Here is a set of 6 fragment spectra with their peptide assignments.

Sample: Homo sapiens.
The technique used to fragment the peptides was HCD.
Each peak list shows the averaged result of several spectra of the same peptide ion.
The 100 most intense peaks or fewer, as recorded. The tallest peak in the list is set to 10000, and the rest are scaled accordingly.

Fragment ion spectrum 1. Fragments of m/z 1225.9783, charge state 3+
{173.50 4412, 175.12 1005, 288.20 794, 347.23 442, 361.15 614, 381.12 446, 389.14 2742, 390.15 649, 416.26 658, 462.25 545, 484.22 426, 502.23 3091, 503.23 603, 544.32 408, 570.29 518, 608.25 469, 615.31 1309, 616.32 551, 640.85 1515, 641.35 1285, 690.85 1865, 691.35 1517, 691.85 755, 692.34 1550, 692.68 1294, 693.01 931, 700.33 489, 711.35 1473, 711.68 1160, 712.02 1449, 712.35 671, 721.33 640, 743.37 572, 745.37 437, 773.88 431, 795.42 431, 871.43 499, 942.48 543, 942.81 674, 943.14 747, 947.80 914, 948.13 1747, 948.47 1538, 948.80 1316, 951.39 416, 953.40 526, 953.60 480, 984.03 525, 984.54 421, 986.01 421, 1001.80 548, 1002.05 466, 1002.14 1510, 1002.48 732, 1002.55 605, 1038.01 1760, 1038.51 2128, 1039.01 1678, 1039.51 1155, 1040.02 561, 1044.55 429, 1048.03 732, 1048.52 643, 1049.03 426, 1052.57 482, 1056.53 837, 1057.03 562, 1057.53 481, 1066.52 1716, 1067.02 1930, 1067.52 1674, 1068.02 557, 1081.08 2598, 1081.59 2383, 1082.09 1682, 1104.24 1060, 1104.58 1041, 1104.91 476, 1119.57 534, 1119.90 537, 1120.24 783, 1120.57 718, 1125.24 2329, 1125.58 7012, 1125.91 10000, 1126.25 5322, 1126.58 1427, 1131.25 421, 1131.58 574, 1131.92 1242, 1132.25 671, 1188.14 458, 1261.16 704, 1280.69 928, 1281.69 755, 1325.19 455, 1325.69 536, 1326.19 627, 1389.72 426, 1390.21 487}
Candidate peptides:
1. QTKWELLQQM[+15.9949]NVGTRPINLEPIFQGYIDSLK [very likely, 90%]
Matched peaks: 1125.58 b19-NH3++ | 1081.08 y19++ | 1081.59 y19++ M+1 | 1082.09 y19++ M+2 | 640.85 y11++ | 641.35 y11++ M+1 | 1280.69 y11 | 1281.69 y11 M+1 | 1261.16 y22++ | 390.15 int QM[+15.9949]N | 1326.19 y23++ M+2 | 361.15 int M[+15.9949]NV | 1002.55 y17++ M+1 | 462.25 y4 | 1325.69 y23++ M+1 | 700.33 b11-NH3++ | 1052.57 y18++ | 1002.05 y17++ | 1325.19 y23++ | 347.23 y3 | 795.42 y7

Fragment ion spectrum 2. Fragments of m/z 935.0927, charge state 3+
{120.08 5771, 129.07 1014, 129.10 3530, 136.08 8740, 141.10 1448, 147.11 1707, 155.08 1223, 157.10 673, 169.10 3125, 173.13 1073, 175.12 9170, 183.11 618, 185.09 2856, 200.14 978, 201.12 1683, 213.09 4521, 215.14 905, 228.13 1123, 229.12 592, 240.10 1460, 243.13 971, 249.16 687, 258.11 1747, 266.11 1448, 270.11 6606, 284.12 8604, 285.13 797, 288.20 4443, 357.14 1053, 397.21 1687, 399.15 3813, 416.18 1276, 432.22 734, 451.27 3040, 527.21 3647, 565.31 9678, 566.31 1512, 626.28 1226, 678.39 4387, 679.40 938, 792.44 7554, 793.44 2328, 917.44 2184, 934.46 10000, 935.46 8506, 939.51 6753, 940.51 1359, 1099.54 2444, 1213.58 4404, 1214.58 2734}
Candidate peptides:
1. PALC[+57.0215]C[+57.0215]YLSPGDEQVNC[+57.0215]FNINYLR [very likely, 90%]
Matched peaks: 565.31 y4 | 175.12 y1 | 136.08 imm. Y | 792.44 y6 | 939.51 y7 | 270.11 int PGD | 120.08 imm. F | 288.20 y2 | 1213.58 y9 | 678.39 y5 | 399.15 int PGDE | 527.21 int PGDEQ | 169.10 b2 | 451.27 y3 | 185.09 int SP | 1214.58 y9 M+1 | 1099.54 y8 | 793.44 y6 M+1 | 258.11 int EQ | 201.12 int LS | 566.31 y4 M+1 | 240.10 int EQ-H2O | 141.10 a2 | 940.51 y7 M+1 | 626.28 int PGDEQV | 155.08 int PG | 228.13 int QV | 173.13 int LS-CO | 357.14 int SPGD | 200.14 int QV-CO | 679.40 y5 M+1 | 157.10 int SP-CO | 183.11 int LS-H2O

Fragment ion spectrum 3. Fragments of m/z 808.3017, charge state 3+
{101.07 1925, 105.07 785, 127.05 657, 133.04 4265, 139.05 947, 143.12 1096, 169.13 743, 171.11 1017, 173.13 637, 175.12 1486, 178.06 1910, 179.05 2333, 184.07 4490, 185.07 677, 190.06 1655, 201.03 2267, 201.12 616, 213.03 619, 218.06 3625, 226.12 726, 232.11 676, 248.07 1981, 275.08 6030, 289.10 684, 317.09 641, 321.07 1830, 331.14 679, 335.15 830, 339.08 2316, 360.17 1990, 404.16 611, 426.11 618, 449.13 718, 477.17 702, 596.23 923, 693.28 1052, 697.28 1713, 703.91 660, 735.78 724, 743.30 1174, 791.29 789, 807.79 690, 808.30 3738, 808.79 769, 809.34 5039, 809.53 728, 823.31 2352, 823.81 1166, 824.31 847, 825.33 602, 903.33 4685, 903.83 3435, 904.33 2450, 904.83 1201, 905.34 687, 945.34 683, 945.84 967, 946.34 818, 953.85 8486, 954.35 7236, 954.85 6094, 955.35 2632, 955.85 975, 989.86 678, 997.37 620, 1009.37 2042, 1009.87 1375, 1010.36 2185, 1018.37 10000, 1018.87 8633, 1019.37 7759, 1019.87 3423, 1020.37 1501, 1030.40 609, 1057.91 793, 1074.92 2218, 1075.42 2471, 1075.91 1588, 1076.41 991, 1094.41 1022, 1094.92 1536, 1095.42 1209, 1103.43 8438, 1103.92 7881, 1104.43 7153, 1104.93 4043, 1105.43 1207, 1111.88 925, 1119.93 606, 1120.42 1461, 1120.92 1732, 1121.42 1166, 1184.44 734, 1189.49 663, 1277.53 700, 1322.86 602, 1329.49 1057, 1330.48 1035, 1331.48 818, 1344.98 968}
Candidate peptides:
1. GC[+57.0215]GLETC[+57.0215]C[+57.0215]RPSC[+57.0215]C[+57.0215]QTTC[+57.0215]C[+57.0215]R [near certain, 99%]
Matched peaks: 1018.37 y15++ | 1018.87 y15++ M+1 | 953.85 y14++ | 1103.43 y17++ | 1103.92 y17++ M+1 | 1019.37 y15++ M+2 | 954.35 y14++ M+1 | 1104.43 y17++ M+2 | 954.85 y14++ M+2 | 275.08 b3 | 903.33 y13++ | 133.04 imm. C(cam) | 1104.93 y17++ M+3 | 808.30 p+++ | 218.06 b2 | 903.83 y13++ M+1 | 1019.87 y15++ M+3 | 955.35 y14++ M+3 | 1075.42 y16++ M+1 | 904.33 y13++ M+2 | 823.31 y12++ | 1074.92 y16++ | 1010.36 y15-H2O++ M+2 | 1009.37 y15-H2O++ | 248.07 int SC[+57.0215] | 101.07 imm. Q | 321.07 int C[+57.0215]C[+57.0215] | 697.28 y5 | 190.06 a2 | 1075.91 y16++ M+2 | 1094.92 y17-NH3++ | 175.12 y1 | 1009.87 y15-H2O++ M+1 | 1095.42 y17-NH3++ M+1 | 904.83 y13++ M+3 | 743.30 y11++ | 823.81 y12++ M+1 | 143.12 int GL-CO | 1329.49 y10 | 1330.48 y10 M+1 | 1094.41 b9 | 171.11 int GL | 1076.41 y16++ M+3 | 596.23 y4 | 824.31 y12++ M+2 | 335.15 y2 | 1331.48 y10 M+2 | 449.13 int C[+57.0215]C[+57.0215]Q | 477.17 y3-H2O | 289.10 int C[+57.0215]Q | 331.14 int C[+57.0215]GL | 825.33 y6

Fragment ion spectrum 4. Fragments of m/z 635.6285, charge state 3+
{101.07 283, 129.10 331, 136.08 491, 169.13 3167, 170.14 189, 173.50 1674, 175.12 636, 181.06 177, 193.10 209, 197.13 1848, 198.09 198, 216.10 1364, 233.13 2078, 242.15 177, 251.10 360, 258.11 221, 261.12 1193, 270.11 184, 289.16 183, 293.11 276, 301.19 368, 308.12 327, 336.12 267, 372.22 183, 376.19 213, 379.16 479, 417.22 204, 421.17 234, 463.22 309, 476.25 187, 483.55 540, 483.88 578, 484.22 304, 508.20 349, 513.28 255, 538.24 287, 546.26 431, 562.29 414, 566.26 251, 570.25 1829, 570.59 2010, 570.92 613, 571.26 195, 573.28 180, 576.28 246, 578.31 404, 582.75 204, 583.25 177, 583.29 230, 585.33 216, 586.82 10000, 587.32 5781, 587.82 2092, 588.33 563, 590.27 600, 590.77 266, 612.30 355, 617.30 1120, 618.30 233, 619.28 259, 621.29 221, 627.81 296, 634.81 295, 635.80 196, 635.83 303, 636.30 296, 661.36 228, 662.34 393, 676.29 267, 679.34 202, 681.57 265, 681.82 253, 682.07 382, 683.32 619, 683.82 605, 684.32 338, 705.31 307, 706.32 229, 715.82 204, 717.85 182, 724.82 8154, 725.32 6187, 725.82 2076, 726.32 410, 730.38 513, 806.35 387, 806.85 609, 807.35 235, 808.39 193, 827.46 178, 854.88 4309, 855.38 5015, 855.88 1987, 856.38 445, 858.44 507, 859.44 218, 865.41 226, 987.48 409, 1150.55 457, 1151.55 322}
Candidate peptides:
1. PVPYPGDLGC[+57.0215]HESSPHR [near certain, 99%]
Matched peaks: 724.82 y13++ | 725.32 y13++ M+1 | 855.38 y15++ M+1 | 854.88 y15++ | 169.13 a2 | 725.82 y13++ M+2 | 570.59 y15+++ M+1 | 855.88 y15++ M+2 | 197.13 b2 | 570.25 y15+++ | 175.12 y1 | 570.92 y15+++ M+2 | 806.85 y14++ M+1 | 590.27 y10++ | 136.08 imm. Y | 856.38 y15++ M+3 | 726.32 y13++ M+3 | 806.35 y14++ | 705.31 b13++ | 676.29 y12++ | 590.77 y10++ M+1 | 807.35 y14++ M+2 | 583.29 y5 | 715.82 y13-H2O++ | 571.26 y15+++ M+3 | 170.14 a2 M+1 | 270.11 int PGD

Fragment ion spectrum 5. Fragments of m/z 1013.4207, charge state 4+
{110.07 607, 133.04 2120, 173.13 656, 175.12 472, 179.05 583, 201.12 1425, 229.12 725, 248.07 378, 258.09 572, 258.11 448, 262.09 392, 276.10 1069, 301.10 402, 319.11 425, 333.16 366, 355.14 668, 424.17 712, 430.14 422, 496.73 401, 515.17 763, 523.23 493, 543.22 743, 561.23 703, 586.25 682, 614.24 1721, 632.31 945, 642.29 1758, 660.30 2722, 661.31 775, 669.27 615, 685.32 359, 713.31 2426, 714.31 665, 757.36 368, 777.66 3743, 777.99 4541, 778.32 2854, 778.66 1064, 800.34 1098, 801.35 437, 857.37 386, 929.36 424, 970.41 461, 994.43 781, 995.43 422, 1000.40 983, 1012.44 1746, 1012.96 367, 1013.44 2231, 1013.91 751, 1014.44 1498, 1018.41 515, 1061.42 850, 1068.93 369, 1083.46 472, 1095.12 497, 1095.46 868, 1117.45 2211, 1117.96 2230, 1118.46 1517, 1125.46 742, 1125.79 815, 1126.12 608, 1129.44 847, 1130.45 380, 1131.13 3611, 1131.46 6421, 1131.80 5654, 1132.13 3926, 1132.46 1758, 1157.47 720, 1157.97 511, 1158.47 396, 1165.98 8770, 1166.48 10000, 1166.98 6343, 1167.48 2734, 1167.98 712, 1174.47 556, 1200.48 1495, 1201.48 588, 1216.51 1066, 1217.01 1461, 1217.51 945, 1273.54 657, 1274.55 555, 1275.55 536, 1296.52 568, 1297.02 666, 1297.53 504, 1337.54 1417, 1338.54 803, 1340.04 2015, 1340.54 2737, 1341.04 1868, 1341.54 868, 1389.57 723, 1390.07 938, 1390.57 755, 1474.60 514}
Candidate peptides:
1. VEGTC[+57.0215]LPPC[+57.0215]C[+57.0215]VVSC[+57.0215]TPPTC[+57.0215]C[+57.0215]QLHHAEASC[+57.0215]C[+57.0215]RPSY [near certain, 99%]
Matched peaks: 1166.48 y19++ M+1 | 1165.98 y19++ | 1131.46 y28+++ M+1 | 1166.98 y19++ M+2 | 1131.80 y28+++ M+2 | 777.99 y19+++ M+1 | 1132.13 y28+++ M+3 | 777.66 y19+++ | 1131.13 y28+++ | 778.32 y19+++ M+2 | 1340.54 y22++ M+1 | 1167.48 y19++ M+3 | 660.30 b6 | 713.31 int PPC[+57.0215]C[+57.0215]VV | 1117.96 y18++ M+1 | 1117.45 y18++ | 133.04 imm. C(cam) | 1340.04 y22++ | 1341.04 y22++ M+2 | 642.29 b6-H2O | 614.24 int PPC[+57.0215]C[+57.0215]V | 1118.46 y18++ M+2 | 1200.48 y10 | 1217.01 y20++ M+1 | 201.12 a2 | 1337.54 y11 | 1216.51 y20++ | 778.66 y19+++ M+3 | 1000.40 y8 | 632.31 a6 | 1217.51 y20++ M+2 | 1390.07 y23++ M+1 | 1341.54 y22++ M+3 | 1129.44 y9 | 1338.54 y11 M+1 | 661.31 b6 M+1 | 515.17 int PPC[+57.0215]C[+57.0215] | 1390.57 y23++ M+2 | 229.12 b2 | 1389.57 y23++ | 1157.47 y19-NH3++ | 355.14 int PPC[+57.0215] | 1297.02 y21++ M+1 | 714.31 int PPC[+57.0215]C[+57.0215]VV M+1 | 1273.54 b11 | 669.27 y11++ | 110.07 imm. H | 1201.48 y10 M+1 | 258.09 int PC[+57.0215] | 1296.52 y21++ | 1174.47 b10 | 1274.55 b11 M+1 | 1275.55 b11 M+2 | 1018.41 y16++ | 1474.60 y12 | 1157.97 y19-NH3++ M+1 | 1297.53 y21++ M+2 | 319.11 int GTC[+57.0215] | 929.36 y7 | 301.10 int GTC[+57.0215]-H2O | 1158.47 y19-NH3++ M+2 | 262.09 int TC[+57.0215] | 1130.45 y9 M+1 | 248.07 int SC[+57.0215] | 1068.93 y17++ | 757.36 b7

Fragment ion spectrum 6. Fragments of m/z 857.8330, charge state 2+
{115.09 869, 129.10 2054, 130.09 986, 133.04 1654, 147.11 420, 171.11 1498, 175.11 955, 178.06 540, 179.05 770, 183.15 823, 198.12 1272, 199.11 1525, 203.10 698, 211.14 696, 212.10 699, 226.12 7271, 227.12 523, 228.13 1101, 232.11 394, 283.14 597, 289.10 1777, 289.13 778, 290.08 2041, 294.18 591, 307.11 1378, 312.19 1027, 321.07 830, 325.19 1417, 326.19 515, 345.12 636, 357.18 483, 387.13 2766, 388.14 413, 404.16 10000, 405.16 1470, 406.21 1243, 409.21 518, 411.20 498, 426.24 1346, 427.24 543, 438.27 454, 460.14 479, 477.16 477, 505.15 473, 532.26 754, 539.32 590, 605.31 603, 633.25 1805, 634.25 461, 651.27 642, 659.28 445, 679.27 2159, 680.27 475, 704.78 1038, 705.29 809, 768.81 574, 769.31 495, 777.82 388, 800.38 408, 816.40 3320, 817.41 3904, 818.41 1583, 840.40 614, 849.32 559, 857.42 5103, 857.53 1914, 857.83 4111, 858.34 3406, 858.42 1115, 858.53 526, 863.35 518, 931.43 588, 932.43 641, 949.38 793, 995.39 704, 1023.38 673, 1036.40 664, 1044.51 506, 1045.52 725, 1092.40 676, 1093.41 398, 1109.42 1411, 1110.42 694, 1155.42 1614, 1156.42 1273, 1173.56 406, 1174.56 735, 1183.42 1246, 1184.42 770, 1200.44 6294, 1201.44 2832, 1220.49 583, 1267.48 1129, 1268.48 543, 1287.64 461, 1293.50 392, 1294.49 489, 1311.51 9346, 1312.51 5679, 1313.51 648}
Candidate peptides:
1. TTC[+57.0215]C[+57.0215]RPSC[+57.0215]C[+57.0215]KPQC[+57.0215] [near certain, 99%]
Matched peaks: 404.16 y3 | 1311.51 b10 | 1312.51 b10 M+1 | 857.83 p++ | 858.34 p++ M+1 | 387.13 y3-NH3 | 679.27 b5 | 290.08 y2-NH3 | 633.25 int PSC[+57.0215]C[+57.0215]K | 289.10 y2-H2O | 133.04 imm. C(cam) | 1155.42 a9 | 405.16 y3 M+1 | 307.11 y2 | 1156.42 a9 M+1 | 1183.42 b9 | 704.78 b11++ | 175.11 a2 | 705.29 b11++ M+1 | 179.05 y1 | 1184.42 b9 M+1 | 532.26 y4 | 995.39 a8 | 203.10 b2 | 1023.38 b8 | 1036.40 y8 | 1313.51 b10 M+2 | 651.27 a5 | 345.12 b3-H2O | 768.81 b12++ | 849.32 p-NH3++ | 863.35 b7 | 769.31 b12++ M+1 | 1294.49 b10-NH3 | 477.16 int C[+57.0215]C[+57.0215]R | 680.27 b5 M+1 | 505.15 b4-H2O | 634.25 int PSC[+57.0215]C[+57.0215]K M+1 | 388.14 y3-NH3 M+1 | 1293.50 b10-H2O